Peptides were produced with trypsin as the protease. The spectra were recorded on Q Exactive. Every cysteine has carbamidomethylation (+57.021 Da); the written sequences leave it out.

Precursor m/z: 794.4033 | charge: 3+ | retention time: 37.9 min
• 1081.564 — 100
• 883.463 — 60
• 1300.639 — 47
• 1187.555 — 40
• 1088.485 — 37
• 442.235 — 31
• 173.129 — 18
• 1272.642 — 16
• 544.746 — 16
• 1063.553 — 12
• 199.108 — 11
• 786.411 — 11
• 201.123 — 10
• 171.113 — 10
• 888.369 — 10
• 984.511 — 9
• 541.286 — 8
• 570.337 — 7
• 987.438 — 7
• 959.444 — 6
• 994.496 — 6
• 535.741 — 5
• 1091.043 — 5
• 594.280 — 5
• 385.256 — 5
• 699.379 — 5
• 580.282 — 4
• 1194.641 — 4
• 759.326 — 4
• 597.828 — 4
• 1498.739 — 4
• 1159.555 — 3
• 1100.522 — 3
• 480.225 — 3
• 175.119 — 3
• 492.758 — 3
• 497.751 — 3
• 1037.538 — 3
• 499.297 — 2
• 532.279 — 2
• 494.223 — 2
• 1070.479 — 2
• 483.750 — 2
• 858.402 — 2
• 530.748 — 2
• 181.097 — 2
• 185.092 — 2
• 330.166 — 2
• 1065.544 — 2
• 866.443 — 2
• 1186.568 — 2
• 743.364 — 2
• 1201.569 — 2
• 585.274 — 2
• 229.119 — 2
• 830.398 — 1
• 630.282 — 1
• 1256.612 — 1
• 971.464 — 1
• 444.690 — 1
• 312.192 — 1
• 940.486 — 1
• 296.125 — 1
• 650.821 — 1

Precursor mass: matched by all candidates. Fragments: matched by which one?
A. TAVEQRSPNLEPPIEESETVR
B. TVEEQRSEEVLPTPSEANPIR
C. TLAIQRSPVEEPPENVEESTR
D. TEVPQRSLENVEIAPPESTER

B = TVEEQRSEEVLPTPSEANPIR.

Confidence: 99%
Fragment matches: [(171.113, "internal-PT-CO"), (173.129, "a2"), (175.119, "y1"), (181.097, "internal-PT-H2O"), (185.092, "internal-PS"), (199.108, "internal-PT"), (201.123, "b2"), (229.119, "internal-VE"), (312.192, "internal-LPT"), (330.166, "b3"), (385.256, "y3"), (442.235, "y8++"), (480.225, "b8++"), (483.750, "y9-H2O++"), (492.758, "y9++"), (499.297, "y4"), (532.279, "y10-H2O++"), (535.741, "b9-H2O++"), (541.286, "y10++"), (544.746, "b9++"), (570.337, "y5"), (585.274, "b10-H2O++"), (594.280, "b10++"), (597.828, "y11++"), (650.821, "b11++"), (699.379, "y6"), (743.364, "b6"), (786.411, "y7"), (830.398, "b7"), (866.443, "y8-NH3"), (883.463, "y8"), (959.444, "b8"), (984.511, "y9"), (1063.553, "y10-H2O"), (1070.479, "b9-H2O"), (1081.564, "y10"), (1088.485, "b9"), (1091.043, "y19++"), (1159.555, "a10"), (1187.555, "b10"), (1194.641, "y11"), (1272.642, "a11"), (1300.639, "b11"), (1498.739, "b13")]